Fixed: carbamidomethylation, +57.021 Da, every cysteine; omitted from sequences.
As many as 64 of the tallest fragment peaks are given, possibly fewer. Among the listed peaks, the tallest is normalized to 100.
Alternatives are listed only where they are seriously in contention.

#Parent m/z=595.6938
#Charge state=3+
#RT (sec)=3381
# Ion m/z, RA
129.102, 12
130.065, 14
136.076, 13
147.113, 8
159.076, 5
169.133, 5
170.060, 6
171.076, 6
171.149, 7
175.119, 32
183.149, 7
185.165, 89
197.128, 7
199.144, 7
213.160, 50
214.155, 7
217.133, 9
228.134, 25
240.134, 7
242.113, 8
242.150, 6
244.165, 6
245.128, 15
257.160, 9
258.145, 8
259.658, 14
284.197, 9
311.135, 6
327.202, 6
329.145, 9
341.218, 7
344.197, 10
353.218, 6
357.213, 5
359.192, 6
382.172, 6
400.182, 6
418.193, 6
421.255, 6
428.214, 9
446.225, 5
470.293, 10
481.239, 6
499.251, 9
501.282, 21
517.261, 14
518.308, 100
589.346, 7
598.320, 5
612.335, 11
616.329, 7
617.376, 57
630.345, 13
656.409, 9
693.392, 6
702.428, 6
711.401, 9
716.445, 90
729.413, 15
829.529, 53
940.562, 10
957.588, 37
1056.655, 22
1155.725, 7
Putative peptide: VIASTSAVVQIVVPFVR (0.99)
Chemical formula: C83H141N21O22; Precursor mass error: +2.0 ppm; Bond coverage: 11 of 16; Protein: PEP-utilising enzyme (VSAL_I1726, B6EN01); Residues: 150-166; Taxon: Aliivibrio salmonicida; Observed mass: 1784.060 Da
Marked peaks:
AS internal: 159.076
VP-CO internal: 169.133
VV-CO internal: 171.149
y1: 175.119
a2: 185.165
VP internal: 197.128
VV internal: 199.144
b2: 213.160
QI-CO internal: 214.155
PF-CO internal: 217.133
VQ internal: 228.134
SAV-H2O internal: 240.134
QI internal: 242.150
PF internal: 245.128
y2-NH3: 257.160
SAV internal: 258.145
y4++: 259.658
b3: 284.197
VVQ internal: 327.202
VQI internal: 341.218
VPF internal: 344.197
b4-H2O: 353.218
SAVV internal: 357.213
TSAV internal: 359.192
y3: 421.255
y4-NH3: 501.282
y4: 518.308
b7-H2O: 612.335
y5: 617.376
b7: 630.345
b8-H2O: 711.401
y6: 716.445
b8: 729.413
y7: 829.529
y8-NH3: 940.562
y8: 957.588
y9: 1056.655
y10: 1155.725

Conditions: This sample is of Aliivibrio salmonicida LFI1238 origin. Peptides were generated by digestion with trypsin. Peptides were fragmented with HCD and the spectra were recorded on Q Exactive.